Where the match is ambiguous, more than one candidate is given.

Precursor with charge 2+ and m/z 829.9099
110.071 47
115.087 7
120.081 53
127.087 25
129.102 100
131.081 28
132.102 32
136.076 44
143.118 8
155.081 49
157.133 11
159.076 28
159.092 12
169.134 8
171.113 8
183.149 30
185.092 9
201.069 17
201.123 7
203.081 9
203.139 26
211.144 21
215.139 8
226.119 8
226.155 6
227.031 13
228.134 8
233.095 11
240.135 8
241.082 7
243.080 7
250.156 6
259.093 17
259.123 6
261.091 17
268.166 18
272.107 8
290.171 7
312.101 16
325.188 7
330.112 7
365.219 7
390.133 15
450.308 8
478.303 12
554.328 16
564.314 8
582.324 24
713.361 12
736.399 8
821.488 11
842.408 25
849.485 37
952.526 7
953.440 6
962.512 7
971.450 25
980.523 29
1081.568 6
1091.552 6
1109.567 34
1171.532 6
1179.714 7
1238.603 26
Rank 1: GPLPLGGSGLMEEMSAL - secure
Mods: none
Formula: C71H119N17O24S2
Monoisotopic mass: 1657.8055 Da
Bond coverage: 12 of 16
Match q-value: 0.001
Precursor neutral mass: 1657.805 Da
Matched peaks: b2 = 155.08, b10 = 849.49, b12 = 1109.57, y1 = 132.10, b11 = 980.52, b13 = 1238.60, y2 = 203.14, a2 = 127.09, b3 = 268.17, MEE internal = 390.13, b5 = 478.30, a10 = 821.49, LGG internal = 228.13, b9 = 736.40, a5 = 450.31, b11-H2O = 962.51, y3 = 290.17, PLGG internal = 325.19, b4 = 365.22, a11 = 952.53, b3-H2O = 250.16, a12 = 1081.57, b12-H2O = 1091.55

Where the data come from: The biological source of the sample is Homo sapiens. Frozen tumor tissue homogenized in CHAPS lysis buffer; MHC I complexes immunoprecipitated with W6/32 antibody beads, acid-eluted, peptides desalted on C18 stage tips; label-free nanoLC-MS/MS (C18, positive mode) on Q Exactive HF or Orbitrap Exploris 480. Sample details: material: lung tumor tissue; clinical group: non-small cell lung carcinoma; extract: MHC class I immunoprecipitation (W6/32), eluted peptides. The spectra come from peptides that were not subjected to protease digestion.